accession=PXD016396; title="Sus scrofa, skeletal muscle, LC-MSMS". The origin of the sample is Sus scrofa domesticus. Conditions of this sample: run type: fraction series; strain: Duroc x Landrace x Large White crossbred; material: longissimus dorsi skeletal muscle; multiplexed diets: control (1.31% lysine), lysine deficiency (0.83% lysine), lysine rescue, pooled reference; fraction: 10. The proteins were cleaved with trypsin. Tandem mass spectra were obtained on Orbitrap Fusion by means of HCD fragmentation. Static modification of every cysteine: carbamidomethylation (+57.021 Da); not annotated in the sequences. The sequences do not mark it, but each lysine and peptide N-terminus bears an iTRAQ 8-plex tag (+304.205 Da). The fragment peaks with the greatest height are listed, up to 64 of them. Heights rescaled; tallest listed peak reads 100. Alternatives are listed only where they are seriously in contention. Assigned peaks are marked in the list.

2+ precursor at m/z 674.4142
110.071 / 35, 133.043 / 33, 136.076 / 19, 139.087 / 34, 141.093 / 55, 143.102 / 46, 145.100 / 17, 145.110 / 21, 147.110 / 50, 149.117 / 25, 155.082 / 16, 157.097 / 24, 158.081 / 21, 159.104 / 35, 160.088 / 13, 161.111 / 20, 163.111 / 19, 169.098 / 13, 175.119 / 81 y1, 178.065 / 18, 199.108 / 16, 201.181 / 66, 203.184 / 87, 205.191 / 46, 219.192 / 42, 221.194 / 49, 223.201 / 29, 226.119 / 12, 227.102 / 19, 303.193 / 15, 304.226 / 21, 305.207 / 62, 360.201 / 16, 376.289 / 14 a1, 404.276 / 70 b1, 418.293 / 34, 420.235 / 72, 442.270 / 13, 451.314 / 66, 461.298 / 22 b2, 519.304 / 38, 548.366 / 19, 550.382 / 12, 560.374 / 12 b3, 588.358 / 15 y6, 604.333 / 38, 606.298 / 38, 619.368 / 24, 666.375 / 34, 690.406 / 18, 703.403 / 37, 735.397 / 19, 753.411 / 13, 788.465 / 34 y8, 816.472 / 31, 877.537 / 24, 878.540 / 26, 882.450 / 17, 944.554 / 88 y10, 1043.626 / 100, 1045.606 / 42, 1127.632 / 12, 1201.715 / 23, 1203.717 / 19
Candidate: VGVSITAAAVR (confidence 0.98)
Modified residues: only the fixed ones; Calculated mass: 1346.8189 Da; Intensity explained: 16%; Backbone bonds with an ion: 5 of 10; Stretches of unproven order: S4-I5, T6-V10